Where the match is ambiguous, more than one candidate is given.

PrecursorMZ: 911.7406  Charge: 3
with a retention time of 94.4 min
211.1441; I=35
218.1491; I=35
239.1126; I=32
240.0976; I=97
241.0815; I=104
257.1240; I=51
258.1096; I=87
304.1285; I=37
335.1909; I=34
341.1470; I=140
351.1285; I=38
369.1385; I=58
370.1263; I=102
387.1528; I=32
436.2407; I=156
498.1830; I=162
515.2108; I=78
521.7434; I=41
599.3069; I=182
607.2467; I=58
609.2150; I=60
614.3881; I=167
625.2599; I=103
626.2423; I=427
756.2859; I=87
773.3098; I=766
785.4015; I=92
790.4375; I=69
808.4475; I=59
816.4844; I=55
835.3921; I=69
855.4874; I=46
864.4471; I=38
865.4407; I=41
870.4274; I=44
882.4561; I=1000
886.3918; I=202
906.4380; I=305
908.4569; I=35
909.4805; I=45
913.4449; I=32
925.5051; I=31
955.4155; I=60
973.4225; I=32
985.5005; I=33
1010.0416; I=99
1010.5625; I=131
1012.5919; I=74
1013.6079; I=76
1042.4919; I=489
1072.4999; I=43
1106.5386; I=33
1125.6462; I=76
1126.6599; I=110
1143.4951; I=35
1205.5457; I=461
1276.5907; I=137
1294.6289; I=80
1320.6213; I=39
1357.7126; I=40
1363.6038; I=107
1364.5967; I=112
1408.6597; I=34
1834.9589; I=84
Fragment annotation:
335.19	y(3)
436.24	y(4)
599.31	y(5)
785.40	y(7)
882.46	y(8)
1042.49	y(9)
521.74	y(9)^2
1205.55	y(10)
1276.59	y(11)
1363.60	y(12)
241.08	b(2)
370.13	b(3)
498.18	b(4)
626.24	b(5)
773.31	b(6)
886.39	b(7)
973.42	b(8)
864.45	y(8)-H2O
865.44	y(8)-NH3
609.22	b(5)-NH3
756.29	b(6)-NH3
955.42	b(8)-H2O
240.10	internal EQ-H2O
257.12	internal QQ
258.11	internal EQ
369.14	internal EEQ-H2O
387.15	internal EEQ
515.21	internal EEQQ
1364.60	y(12) 13C
Potential peptides:
* [Gln->pyro-Glu]-QEEQQFLSYSFSAYC[Carbamidomethyl]PSVYTTSK - 99%
Monoisotopic mass: 2732.1952 Da | Matched intensity: 69% | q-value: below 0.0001 | Source protein: Dolichyl-diphosphooligosaccharide--protein glycosyltransferase subunit 1 (SMACR_05819, A0A8S8ZKJ2) | Residues: 166-188 | Species: Sordaria macrospora

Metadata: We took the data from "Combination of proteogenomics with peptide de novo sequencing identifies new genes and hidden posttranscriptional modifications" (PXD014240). Source organism: Sordaria macrospora. Recorded for this sample: strain: R19027 (wild type); genotype: wild type; genome: PRJNA391581; material: mycelium; time: 7 days; medium: BMM liquid medium; method: trypsin digestion, pH 8. The digest was prepared with trypsin.